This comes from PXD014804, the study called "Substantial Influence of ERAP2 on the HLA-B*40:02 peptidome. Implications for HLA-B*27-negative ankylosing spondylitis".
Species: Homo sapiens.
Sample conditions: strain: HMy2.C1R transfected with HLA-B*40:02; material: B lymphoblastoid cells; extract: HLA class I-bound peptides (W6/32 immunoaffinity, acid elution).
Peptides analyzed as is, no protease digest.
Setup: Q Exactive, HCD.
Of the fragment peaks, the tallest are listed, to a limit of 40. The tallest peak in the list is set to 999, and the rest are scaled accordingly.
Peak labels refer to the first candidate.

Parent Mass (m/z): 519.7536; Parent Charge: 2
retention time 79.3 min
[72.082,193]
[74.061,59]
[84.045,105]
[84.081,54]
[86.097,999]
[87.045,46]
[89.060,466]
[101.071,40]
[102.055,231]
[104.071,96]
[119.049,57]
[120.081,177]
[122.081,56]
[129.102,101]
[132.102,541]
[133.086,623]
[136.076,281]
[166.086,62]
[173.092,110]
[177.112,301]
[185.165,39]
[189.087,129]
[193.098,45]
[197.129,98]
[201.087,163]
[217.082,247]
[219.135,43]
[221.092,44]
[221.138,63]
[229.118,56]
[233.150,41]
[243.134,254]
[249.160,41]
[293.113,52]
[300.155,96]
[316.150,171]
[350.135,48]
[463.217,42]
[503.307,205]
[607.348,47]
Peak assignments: 86.097 is imm(L/I), 132.102 is y1, 136.076 is imm(Y), 243.134 is y2-H2O, 217.082 is b2, 102.055 is imm(E), 72.082 is imm(V), 316.150 is b3, 189.087 is a2, 84.045 is imm(E-H2O), 300.155 is IEG internal, 229.118 is EV internal, 293.113 is YE internal, 350.135 is EGY internal, 193.098 is GY-CO internal, 221.092 is GY internal, 463.217 is y4-H2O
Ranking: {"SEVIEGYEI": "good, 90%"}
Monoisotopic mass: 1037.4917 Da
Precursor mass error: +0.9 ppm
Explained intensity: 54%
Species: Homo sapiens
Measured neutral mass: 1037.493 Da
Order not fixed by the main ion series: S1-E2, I4-E8